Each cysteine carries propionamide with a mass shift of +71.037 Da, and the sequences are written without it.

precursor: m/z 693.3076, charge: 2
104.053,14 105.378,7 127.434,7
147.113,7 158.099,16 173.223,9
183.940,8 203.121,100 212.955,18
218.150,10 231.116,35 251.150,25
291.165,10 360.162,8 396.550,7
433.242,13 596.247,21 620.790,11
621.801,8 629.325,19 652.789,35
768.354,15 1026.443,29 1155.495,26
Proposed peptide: MVEGGGSSTM[Oxidation]SQAK
Confidence in the match: 0.90
Modified residues: oxidation on M10
Formula: C53H92N16O23S2
Monoisotopic mass: 1384.5963 Da
Mass error: +3.2 ppm
Bonds covered: 6 of 13
Specificity: one end was not made by the enzyme
Order not fixed by the main ion series: M1-V2, G4-S7, S8-M10, S11-Q12
Interpreted peaks: 203.121 is a2, 231.116 is b2, 1026.443 is y11, 1155.495 is y12, 768.354 is y7, 104.053 is M immonium, 433.242 is y4, 218.150 is y2, 360.162 is b3, 147.113 is y1

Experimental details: Sample: Bos taurus. Conditions of this sample: strain: German Holstein; material: kidney cortex and medulla; medium: total mixed ration, 15% crude protein. Digested with trypsin. Acquisition was done on Q Exactive HF.